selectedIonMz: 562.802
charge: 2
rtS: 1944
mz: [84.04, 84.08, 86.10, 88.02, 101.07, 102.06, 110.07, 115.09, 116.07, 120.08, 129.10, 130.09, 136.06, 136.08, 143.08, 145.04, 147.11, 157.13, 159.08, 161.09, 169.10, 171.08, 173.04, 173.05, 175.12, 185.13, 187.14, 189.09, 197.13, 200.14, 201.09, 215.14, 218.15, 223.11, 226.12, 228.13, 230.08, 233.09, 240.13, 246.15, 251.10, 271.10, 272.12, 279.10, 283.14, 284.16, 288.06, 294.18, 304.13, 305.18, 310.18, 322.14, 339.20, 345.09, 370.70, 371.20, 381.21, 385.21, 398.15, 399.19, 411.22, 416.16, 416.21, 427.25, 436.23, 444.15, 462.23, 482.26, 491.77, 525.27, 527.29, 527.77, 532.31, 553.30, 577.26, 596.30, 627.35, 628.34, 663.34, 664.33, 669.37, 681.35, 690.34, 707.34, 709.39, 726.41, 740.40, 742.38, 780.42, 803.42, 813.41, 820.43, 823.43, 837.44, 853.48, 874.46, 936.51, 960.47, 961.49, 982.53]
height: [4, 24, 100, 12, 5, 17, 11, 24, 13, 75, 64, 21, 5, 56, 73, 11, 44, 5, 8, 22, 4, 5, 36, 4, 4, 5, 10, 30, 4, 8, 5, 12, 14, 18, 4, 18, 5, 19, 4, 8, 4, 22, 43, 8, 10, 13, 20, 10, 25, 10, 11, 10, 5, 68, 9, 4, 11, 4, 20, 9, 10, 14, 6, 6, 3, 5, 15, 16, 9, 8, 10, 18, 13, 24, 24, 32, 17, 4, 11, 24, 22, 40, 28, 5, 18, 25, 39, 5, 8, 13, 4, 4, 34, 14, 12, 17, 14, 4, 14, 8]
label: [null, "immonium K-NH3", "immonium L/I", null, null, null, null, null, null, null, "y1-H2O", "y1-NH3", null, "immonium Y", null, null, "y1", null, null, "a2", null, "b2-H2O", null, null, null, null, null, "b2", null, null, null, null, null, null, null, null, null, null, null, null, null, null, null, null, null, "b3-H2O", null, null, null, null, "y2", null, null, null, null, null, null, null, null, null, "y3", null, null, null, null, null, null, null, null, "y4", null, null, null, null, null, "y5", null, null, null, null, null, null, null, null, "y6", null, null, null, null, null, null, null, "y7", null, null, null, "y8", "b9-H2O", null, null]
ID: STLNIANTYK
Confidence: very strong, 99%
Alternatives: nothing close
Modifications: none
Calculated mass: 1123.5873 Da
Bonds covered: 8 of 9
From protein: Oxalate--CoA ligase (PCS60, P38137)
Position in protein: 217-226
Observed mass: 1123.589 Da
Residues whose order the peaks leave open: S1-T2

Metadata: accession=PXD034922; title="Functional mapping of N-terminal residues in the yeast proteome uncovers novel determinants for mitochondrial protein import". Organism(s): Saccharomyces cerevisiae. The sample: strain: BY4741; material: cells; genotype: ARD1-protein A tagged; treatment: bait Ard1p (NatA); extract: IgG affinity purification of translating ribosomes (sel-TRAP). enzyme=trypsin. Tandem mass spectra were obtained on Q Exactive by means of HCD fragmentation.